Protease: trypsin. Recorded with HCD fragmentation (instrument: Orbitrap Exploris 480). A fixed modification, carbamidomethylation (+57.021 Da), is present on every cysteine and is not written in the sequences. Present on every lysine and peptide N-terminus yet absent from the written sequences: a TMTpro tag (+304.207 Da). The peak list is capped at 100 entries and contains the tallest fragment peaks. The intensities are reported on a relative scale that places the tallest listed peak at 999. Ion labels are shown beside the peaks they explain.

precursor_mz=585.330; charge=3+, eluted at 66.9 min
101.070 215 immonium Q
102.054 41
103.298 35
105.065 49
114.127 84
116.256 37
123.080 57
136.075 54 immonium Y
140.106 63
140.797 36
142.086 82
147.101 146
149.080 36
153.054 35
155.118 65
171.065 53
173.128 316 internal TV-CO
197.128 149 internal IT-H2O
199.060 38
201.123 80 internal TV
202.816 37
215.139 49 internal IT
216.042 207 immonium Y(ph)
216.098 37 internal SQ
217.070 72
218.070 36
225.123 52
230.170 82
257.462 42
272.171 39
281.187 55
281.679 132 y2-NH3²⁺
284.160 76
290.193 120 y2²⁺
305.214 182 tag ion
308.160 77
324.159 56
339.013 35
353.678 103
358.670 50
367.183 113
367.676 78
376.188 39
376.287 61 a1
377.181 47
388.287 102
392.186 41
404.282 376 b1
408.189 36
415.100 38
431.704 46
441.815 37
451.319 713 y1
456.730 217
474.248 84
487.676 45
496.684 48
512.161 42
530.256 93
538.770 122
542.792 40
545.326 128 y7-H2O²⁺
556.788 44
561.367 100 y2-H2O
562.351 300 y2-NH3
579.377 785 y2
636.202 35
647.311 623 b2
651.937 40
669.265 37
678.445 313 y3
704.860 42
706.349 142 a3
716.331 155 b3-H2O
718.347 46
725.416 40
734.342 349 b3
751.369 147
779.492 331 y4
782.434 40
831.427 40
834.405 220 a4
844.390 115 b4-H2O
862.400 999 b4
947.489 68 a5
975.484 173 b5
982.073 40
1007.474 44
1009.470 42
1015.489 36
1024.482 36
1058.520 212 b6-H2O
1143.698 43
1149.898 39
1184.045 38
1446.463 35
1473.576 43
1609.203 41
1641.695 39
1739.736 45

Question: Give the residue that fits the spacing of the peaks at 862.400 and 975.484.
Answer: Gap 113.084: leucine or isoleucine (L/I), residue mass 113.084.

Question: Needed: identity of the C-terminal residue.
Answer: That is lysine (K).

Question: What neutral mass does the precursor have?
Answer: That works out to 1752.968 Da: (m/z − 1.00728) × 3.

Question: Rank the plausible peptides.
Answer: VY[+79.9663]SQITVQK
ID confidence: confident, 99%

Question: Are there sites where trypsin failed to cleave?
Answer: No site was missed.

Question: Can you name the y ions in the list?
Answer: y1, y2, y3 and y4.